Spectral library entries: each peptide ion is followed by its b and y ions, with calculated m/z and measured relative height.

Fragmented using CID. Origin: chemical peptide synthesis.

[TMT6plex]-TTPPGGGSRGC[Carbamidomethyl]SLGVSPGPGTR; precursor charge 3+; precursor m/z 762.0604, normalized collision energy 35
331.218 <10.0> b1
414.222 <4.0> y9++
430.241 <3.0> y4
432.266 <19.0> b2
470.764 <2.0> y10++
487.262 <3.0> y5
520.788 <7.0> b9++
549.299 <2.0> b10++
584.315 <18.0> y6
629.314 <1.0> b11++
671.347 <12.0> y7
672.830 <6.0> b12++
683.393 <4.0> b5
700.857 <1.0> y14++
729.372 <7.0> b13++
740.414 <6.0> b6
744.373 <4.0> y15++
770.416 <3.0> y8
772.884 <1.0> y16++
797.435 <4.0> b7
801.394 <3.0> y17++
807.417 <18.0> b15++
827.437 <18.0> y9
829.905 <6.0> y18++
850.933 <32.0> b16++
878.431 <18.0> y19++
884.468 <4.0> b8
899.459 <1.0> b17++
926.958 <100.0> y20++
927.970 <29.0> b18++
940.521 <6.0> y10
977.482 <37.0> y21++
1005.007 <3.0> b20++
1027.553 <16.0> y11
1040.569 <2.0> b9
1055.531 <13.0> b21++
1187.584 <1.0> y12
1244.605 <8.0> y13

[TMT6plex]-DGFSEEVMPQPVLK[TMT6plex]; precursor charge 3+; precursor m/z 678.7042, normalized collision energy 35
294.718 <1.0> y3++
343.244 <23.0> y4++
345.197 <1.0> b1
376.276 <31.0> y1
455.800 <100.0> y6++
489.360 <29.0> y2
521.320 <15.0> y7++
549.287 <5.0> b3
588.428 <12.0> y3
635.376 <21.0> y9++
636.319 <12.0> b4
685.481 <66.0> y4
699.897 <6.0> y10++
765.362 <6.0> b5
813.540 <6.0> y5
816.947 <5.0> y12++
845.458 <4.0> y13++
894.404 <22.0> b6
910.592 <52.0> y6
993.473 <30.0> b7
1041.633 <4.0> y7
1124.513 <77.0> b8
1349.625 <7.0> b10

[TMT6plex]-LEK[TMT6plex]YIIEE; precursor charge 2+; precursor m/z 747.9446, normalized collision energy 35
343.254 <4.0> b1
472.297 <7.0> b2
496.813 <26.0> b4++
512.300 <3.0> y6++
553.355 <61.0> b5++
609.897 <55.0> b6++
674.418 <100.0> b7++
829.555 <3.0> b3
992.618 <4.0> b4
1023.592 <7.0> y6
1105.702 <7.0> b5
1152.635 <5.0> y7
1218.786 <3.0> b6

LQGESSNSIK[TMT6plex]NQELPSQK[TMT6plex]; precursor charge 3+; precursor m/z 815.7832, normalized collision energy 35
344.713 <3.9> y4++
376.276 <7.8> y1
401.255 <3.9> y5++
428.214 <1.3> b4
504.334 <2.6> y2
586.827 <2.6> y8++
591.366 <5.2> y3
602.278 <2.6> b6
637.351 <5.2> b10++
688.419 <100.0> y4
694.373 <6.5> b11++
716.321 <3.9> b7
758.402 <9.1> b12++
765.456 <35.1> y9++
801.503 <31.2> y5
803.353 <9.1> b8
821.998 <2.6> y10++
822.923 <6.5> b13++
865.514 <3.9> y11++
879.465 <58.4> b14++
916.437 <3.9> b9
930.546 <7.8> y6
966.052 <7.8> y13++
1009.568 <15.6> y14++
1035.537 <10.4> b17++
1058.604 <3.9> y7
1074.089 <5.2> y15++
1102.600 <10.4> y16++
1172.647 <3.9> y8
1387.738 <1.3> b11

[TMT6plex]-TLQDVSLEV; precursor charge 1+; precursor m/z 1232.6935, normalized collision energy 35
444.302 <5.0> b2
572.361 <10.0> b3
687.387 <85.0> b4
786.456 <47.0> b5
873.488 <42.0> b6
986.572 <42.0> b7
1115.615 <100.0> b8

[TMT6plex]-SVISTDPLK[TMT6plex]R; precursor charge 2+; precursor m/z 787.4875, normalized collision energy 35
317.202 <4.0> b1
416.271 <8.0> b2
529.355 <7.0> b3
532.377 <1.0> y2
616.387 <4.0> b4
700.432 <3.0> b9++
717.434 <2.0> b5
742.514 <100.0> y4
832.461 <86.0> b6
857.541 <1.0> y5
958.588 <1.0> y6
1045.620 <5.0> y7
1158.704 <3.0> y8
1257.773 <2.0> y9
1399.856 <3.0> b9

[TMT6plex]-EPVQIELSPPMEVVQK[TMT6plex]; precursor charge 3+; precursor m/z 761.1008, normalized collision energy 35
359.213 <2.0> b1
376.276 <11.0> y1
456.266 <3.0> b2
504.334 <14.0> y2
530.307 <1.0> y7++
555.334 <6.0> b3
578.833 <100.0> y8++
603.403 <16.0> y3
622.350 <17.0> y9++
678.892 <7.0> y10++
683.393 <14.0> b4
702.471 <8.0> y4
743.413 <12.0> y11++
796.477 <8.0> b5
799.955 <3.0> y12++
831.514 <5.0> y5
925.519 <12.0> b6
962.554 <4.0> y6
1038.603 <11.0> b7
1059.607 <6.0> y7
1125.635 <54.0> b8
1156.660 <22.0> y8
1243.692 <4.0> y9

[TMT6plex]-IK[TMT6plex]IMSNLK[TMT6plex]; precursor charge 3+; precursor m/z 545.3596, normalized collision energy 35
245.184 <1.0> y2++
343.254 <63.0> b1
350.760 <64.0> b2++
376.276 <48.0> y1
407.302 <95.0> b3++
411.241 <3.0> y5++
467.783 <6.0> y6++
472.822 <100.0> b4++
489.360 <66.0> y2
516.338 <84.0> b5++
573.359 <44.0> b6++
603.403 <29.0> y3
629.901 <24.0> b7++
646.412 <88.0> y7++
690.435 <80.0> y4
700.512 <4.0> b2
813.596 <5.0> b3
821.475 <34.0> y5
934.559 <26.0> y6
944.637 <6.0> b4
1145.712 <3.0> b6
1258.796 <3.0> b7

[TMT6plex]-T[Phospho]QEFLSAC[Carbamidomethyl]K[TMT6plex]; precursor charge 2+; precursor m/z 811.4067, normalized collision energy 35
376.276 <27.0> y1
411.184 <41.0> b1
477.768 <1.0> y6++
536.306 <32.0> y2
539.243 <13.0> b2
542.289 <3.0> y7++
607.344 <53.0> y3
668.285 <56.0> b3
694.376 <100.0> y4
815.354 <6.0> b4
928.438 <52.0> b5
954.528 <87.0> y6
1015.470 <3.0> b6
1083.571 <28.0> y7
1086.507 <5.0> b7
1211.629 <93.0> y8
1246.538 <10.0> b8